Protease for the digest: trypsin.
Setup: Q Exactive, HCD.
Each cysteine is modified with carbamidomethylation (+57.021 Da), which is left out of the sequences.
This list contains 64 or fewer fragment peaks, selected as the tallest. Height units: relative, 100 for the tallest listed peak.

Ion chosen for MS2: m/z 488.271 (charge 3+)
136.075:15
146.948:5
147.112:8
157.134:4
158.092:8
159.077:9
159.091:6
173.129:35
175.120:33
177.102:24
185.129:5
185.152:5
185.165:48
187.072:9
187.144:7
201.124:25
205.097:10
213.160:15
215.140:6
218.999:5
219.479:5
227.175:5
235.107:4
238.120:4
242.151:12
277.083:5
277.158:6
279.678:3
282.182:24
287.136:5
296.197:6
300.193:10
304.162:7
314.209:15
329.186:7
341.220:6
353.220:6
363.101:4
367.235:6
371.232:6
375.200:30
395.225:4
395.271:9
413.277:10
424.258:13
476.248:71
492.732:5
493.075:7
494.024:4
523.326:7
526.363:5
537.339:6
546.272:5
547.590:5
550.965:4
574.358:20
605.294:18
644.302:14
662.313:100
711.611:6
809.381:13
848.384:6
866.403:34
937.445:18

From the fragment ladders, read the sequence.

The neutral mass of the precursor (m/z 488.271, 3+) is 1461.791 Da.

Here is the y series, read from the C-terminus and starting from water plus a proton (19.018):
y1 175.120: +156.102 = R
y2 304.162: +129.042 = E
y3 375.200: +71.038 = A
y4 476.248: +101.048 = T
y5 605.294: +129.046 = E
y6 662.313: +57.019 = G
y7 809.381: +147.068 = F
y8 866.403: +57.022 = G
y9 937.445: +71.042 = A
Beyond the last y ion, up to the whole peptide (MH+): 525.35 = a stretch that the mass alone does not identify

b series, read from the N-terminus, beginning at a proton (1.007):
b2 213.160: +212.153 = a gap that could be L/I + V
b3 300.193: +87.033 = S
b4 413.277: +113.084 = L/I
b5 526.363: +113.086 = L/I

Putting the steps together: [212.153]SLLAGFGETAER. This is not a full sequence. Leu and Ile weigh the same, so both are written L.

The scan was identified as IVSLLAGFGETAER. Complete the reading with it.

Gap 212.153 -> IV (212.152)
Whole peptide: calculated 1461.783 Da, measured 1461.791.

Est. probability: 99%
What each peak is: y6 = 662.313, y4 = 476.248, a2 = 185.165, int. SL-CO = 173.129, y8 = 866.403, y1 = 175.120, y3 = 375.200, int. SL = 201.124, b3-H2O = 282.182, int. GF-CO = 177.102, y9 = 937.445, y5 = 605.294, b2 = 213.160, int. SLL = 314.209, y6-H2O = 644.302, y7 = 809.381, int. LAG = 242.151, b3 = 300.193, b4 = 413.277, int. GF = 205.097, int. GE = 187.072, int. GE-CO = 159.077, b4-H2O = 395.271, y1-NH3 = 158.092, y2 = 304.162, int. SLL-H2O = 296.197, int. LA = 185.129, y2-NH3 = 287.136, b5 = 526.363, int. LL = 227.175, int. LA-CO = 157.134